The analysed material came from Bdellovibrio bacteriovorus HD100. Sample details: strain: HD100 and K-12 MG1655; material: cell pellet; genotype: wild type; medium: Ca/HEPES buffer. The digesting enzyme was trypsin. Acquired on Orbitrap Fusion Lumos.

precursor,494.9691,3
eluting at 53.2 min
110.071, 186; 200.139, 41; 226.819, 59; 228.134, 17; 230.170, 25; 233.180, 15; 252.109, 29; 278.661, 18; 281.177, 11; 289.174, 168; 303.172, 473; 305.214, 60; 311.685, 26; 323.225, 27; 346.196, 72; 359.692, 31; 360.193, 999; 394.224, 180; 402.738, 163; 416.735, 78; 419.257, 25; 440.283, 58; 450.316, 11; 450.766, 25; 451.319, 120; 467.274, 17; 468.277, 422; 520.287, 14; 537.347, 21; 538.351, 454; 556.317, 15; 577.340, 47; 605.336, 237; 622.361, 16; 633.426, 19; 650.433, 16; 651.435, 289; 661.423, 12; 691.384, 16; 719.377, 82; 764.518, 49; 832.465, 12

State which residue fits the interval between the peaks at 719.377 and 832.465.
The spacing comes out at 113.088. That corresponds to leucine or isoleucine (L/I), residue mass 113.084.

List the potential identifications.
[+304.2071]-YHNILSK[+304.2071]
Posterior probability: 99%

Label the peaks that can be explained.
  360.19 b3^2
  303.17 b2^2
  538.35 y2
  468.28 b1
  651.44 y3
  605.34 b2
  110.07 immonium H
  451.32 y1
  719.38 b3
  416.74 b4^2
  305.21 intact tag
  440.28 a1
  764.52 y4
  577.34 a2
  200.14 internal-NI-CO
  252.11 internal-HN
  633.43 y3-H2O
  228.13 internal-NI
  691.38 a3
  832.47 b4

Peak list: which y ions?
y1, y2, y3 and y4.